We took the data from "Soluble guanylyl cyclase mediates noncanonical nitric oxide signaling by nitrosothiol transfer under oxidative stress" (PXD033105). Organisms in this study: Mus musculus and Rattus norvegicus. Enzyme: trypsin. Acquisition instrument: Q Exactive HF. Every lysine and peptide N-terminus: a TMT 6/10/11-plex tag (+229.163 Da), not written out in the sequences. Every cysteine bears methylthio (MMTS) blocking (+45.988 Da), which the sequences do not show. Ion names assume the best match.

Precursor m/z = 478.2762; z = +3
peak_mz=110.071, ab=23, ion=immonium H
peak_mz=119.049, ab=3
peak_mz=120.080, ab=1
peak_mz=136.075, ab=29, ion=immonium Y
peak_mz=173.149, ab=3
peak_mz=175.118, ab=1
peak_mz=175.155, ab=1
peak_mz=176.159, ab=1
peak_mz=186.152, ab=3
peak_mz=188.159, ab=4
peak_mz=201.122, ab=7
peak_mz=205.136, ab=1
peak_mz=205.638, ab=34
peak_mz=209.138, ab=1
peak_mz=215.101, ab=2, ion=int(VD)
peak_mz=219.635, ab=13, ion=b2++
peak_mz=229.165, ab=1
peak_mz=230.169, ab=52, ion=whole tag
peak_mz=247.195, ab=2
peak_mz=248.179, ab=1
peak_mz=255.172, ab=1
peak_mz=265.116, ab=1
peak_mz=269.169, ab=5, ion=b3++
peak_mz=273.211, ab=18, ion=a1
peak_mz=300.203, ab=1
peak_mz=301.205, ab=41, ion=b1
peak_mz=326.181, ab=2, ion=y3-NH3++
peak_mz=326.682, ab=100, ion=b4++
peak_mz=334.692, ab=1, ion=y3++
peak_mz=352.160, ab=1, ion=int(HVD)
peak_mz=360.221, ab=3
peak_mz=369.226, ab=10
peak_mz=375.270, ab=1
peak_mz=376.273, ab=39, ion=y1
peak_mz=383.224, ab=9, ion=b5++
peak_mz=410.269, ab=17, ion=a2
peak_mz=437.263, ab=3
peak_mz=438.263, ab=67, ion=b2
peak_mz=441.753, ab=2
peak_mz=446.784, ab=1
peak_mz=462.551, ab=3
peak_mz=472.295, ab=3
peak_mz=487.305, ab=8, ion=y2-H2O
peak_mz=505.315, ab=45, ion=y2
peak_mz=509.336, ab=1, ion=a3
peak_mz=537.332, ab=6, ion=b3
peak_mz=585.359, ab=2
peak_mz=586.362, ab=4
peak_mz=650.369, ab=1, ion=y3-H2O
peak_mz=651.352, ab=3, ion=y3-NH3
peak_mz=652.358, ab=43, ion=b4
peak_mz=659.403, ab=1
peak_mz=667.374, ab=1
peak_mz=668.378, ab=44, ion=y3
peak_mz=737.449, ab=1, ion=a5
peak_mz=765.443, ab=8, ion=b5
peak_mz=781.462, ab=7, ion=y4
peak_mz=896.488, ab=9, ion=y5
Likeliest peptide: AHVDIYEK, probability 0.99
Mods: only the fixed ones | Calculated monoisotopic mass: 1431.8128 Da | Intensity explained: 85% | Observed mass: 1431.807 Da